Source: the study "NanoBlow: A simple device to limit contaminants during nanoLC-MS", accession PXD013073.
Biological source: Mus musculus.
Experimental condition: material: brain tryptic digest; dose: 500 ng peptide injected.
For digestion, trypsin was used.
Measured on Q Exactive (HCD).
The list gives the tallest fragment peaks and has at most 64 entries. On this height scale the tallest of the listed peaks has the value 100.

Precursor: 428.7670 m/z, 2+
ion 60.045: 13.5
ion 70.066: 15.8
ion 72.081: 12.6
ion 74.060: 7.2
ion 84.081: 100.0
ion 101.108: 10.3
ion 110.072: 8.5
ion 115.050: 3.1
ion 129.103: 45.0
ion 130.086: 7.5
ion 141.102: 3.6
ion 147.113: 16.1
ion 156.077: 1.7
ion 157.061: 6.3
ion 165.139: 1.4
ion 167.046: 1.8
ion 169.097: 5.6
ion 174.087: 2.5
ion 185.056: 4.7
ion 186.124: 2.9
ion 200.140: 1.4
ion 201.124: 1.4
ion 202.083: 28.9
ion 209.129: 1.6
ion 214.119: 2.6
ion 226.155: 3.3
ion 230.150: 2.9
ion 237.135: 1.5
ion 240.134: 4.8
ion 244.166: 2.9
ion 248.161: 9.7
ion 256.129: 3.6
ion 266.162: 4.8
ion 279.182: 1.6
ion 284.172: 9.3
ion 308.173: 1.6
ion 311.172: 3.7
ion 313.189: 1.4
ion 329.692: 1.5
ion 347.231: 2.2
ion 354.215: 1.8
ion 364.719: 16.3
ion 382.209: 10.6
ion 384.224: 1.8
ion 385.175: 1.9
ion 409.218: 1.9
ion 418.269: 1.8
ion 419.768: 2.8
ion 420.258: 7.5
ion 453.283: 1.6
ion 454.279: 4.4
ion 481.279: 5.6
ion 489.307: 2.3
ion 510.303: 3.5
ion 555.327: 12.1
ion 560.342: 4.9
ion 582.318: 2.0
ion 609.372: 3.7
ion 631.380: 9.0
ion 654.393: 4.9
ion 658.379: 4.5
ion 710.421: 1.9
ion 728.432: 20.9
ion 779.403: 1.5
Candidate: KPAAAAVTK, probability 99%
Modifications: none | Elemental formula: C38H69N11O11 | Error: +1.9 ppm | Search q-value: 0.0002 | Organism: Mus musculus | Precursor neutral mass: 855.519 Da | Order not shown by the fragments: none
Annotation: 70.066 = P immonium, 72.081 = V immonium, 74.060 = T immonium, 84.081 = K-NH3 immonium, 101.108 = a1, 129.103 = y1-H2O, 130.086 = y1-NH3, 147.113 = y1, 201.124 = y4-NH3²⁺, 209.129 = b2-NH3, 214.119 = internal-AAA, 226.155 = b2, 230.150 = y2-H2O, 240.134 = internal-PAA, 248.161 = y2, 279.182 = b3-H2O, 311.172 = internal-PAAA, 313.189 = internal-AAAV, 347.231 = y3, 364.719 = y8²⁺, 382.209 = internal-PAAAA, 418.269 = y4, 420.258 = precursor-NH3²⁺, 481.279 = internal-PAAAAV, 489.307 = y5, 510.303 = b6, 560.342 = y6, 609.372 = b7, 631.380 = y7, 710.421 = b8, 728.432 = y8